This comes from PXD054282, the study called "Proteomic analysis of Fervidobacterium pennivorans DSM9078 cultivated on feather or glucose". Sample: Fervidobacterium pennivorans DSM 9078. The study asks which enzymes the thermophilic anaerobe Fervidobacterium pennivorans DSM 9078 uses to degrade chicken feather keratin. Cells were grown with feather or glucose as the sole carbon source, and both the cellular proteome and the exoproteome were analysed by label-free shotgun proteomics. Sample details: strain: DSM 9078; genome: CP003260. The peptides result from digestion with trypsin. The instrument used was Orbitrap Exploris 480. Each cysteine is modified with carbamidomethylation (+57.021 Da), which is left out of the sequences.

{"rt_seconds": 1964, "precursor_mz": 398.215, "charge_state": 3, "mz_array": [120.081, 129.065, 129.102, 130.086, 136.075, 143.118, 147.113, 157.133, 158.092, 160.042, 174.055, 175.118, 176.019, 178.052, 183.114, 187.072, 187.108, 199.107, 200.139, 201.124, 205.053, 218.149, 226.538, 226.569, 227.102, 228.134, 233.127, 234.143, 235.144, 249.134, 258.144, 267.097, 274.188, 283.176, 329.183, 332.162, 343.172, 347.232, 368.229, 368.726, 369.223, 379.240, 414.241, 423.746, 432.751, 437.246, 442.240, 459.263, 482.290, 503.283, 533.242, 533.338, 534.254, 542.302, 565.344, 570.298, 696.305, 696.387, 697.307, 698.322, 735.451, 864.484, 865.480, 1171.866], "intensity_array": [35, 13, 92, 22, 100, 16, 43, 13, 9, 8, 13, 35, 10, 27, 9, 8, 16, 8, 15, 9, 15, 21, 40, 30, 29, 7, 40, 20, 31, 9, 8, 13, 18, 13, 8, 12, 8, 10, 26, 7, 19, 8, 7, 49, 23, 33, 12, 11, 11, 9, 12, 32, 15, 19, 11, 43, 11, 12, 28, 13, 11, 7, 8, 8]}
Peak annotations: y_1 (175.118) | y_2 (274.188) | y_3 (437.246) | y_4 (565.344) | y_4++ (283.176) | y_6 (735.451) | y_6++ (368.229) | y_7 (864.484) | y_7++ (432.751) | y_8++ (482.290) | y_1-NH3 (158.092) | y_7-H2O++ (423.746) | imm(Y) (136.075)
Peptide matches:
1) NDVEGLKYVR (confidence 99%)
Modified residues: none
Theoretical neutral mass: 1191.6248 Da
Explained intensity: 27%
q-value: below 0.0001
Measured neutral mass: 1191.623 Da
Specificity: one end was not made by the enzyme
Order not shown by the fragments: N1-D2, G5-L6